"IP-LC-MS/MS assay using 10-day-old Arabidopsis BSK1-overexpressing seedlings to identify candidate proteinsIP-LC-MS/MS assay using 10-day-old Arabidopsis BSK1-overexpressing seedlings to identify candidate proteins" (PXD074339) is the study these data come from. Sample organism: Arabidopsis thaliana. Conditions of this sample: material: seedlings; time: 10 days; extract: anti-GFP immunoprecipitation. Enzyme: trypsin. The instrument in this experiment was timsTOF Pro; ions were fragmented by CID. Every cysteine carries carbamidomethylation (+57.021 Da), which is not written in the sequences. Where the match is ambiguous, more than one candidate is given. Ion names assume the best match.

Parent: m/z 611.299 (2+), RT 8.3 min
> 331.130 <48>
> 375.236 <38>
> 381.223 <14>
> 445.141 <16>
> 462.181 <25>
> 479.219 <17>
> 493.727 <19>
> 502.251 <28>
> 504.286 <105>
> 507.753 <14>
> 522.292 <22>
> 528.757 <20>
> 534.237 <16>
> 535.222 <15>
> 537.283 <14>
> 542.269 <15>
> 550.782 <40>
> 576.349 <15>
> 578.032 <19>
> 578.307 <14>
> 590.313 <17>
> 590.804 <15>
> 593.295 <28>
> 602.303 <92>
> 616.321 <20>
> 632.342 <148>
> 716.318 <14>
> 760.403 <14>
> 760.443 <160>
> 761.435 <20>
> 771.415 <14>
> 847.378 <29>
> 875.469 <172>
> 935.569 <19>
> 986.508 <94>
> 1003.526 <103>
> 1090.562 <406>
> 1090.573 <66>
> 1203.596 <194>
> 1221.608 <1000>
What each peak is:
y3+ +SLR 375.236
y4+ +E 504.286
y5+ +Q 632.342
y6+ +K 760.443
y7+ +D 875.469
y8+ +Q 1003.526
y9+ +S 1090.562
b7+ 847.378
y8-NH3+ 986.508
b4-NH3+ 445.141
precursor-H2O++ 602.303
precursor+ 1221.608
internal-SQD 331.130
Best candidate: MSQDKQESLR, 99%
Formula: C48H84N16O19S
Monoisotopic mass: 1220.5819 Da
Explained intensity: 77%
Neutral mass: 1220.583 Da